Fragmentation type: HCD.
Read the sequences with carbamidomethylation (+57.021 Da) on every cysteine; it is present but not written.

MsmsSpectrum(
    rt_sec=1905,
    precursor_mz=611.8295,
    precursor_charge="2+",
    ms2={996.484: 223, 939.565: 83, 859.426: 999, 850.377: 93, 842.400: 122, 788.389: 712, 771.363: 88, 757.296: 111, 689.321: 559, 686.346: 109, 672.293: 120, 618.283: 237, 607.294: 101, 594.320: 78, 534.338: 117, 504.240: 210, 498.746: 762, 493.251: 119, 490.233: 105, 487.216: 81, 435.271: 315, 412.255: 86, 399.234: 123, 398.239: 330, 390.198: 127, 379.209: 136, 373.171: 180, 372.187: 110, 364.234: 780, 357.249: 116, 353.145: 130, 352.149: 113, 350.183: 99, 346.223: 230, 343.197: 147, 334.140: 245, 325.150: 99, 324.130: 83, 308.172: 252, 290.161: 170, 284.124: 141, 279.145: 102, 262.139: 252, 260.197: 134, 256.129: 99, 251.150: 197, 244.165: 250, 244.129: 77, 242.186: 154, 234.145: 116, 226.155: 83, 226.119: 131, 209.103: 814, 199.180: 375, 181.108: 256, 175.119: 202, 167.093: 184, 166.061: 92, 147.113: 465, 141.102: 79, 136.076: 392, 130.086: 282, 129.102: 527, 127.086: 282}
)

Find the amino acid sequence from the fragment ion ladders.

Precursor m/z 611.8295 at 2+ works out to 1221.644 Da neutral mass.

y ladder, starting at 19.018 for water plus a proton, read from the C-terminus:
y1 147.113: +128.095 = K
y2 262.139: +115.026 = D
y3 390.198: +128.059 = Q
y4 504.240: +114.042 = N
y5 618.283: +114.043 = N
y6 689.321: +71.038 = A
y7 788.389: +99.068 = V
y8 859.426: +71.037 = A
y9 996.484: +137.058 = H
What is left from the last y ion to MH+: 226.17 = possibly L/I + L/I

The b series is read from the N-terminus and starts from a proton (1.007):
b? 364.234: +363.227 = a stretch that the mass alone does not identify
b? 435.271: +71.037 = A
b? 534.338: +99.067 = V

These steps get as far as {226.17}HAVANNQDK, leaving the gaps open.

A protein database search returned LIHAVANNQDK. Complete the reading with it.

226.17 = LI (calculated 226.168)
Whole peptide: calculated 1221.647 Da, measured 1221.644.

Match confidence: confident, 99%
Peak annotations:
y1 147.113
y2 262.139
y3 390.198
y4 504.240
y5 618.283
y6 689.321
y7 788.389
y8 859.426
y9 996.484
y9^2 498.746
b3 364.234
b4 435.271
b5 534.338
y1-H2O 129.102
y1-NH3 130.086
y2-H2O 244.129
y3-H2O 372.187
y3-NH3 373.171
y4-NH3 487.216
y6-NH3 672.293
y7-NH3 771.363
y8-NH3 842.400
y9-NH3^2 490.233
b3-H2O 346.223
a2 199.180
internal-HA-CO 181.108
internal-HA 209.103
internal-IH 251.150
internal-HAV 308.172
internal-HAVA 379.209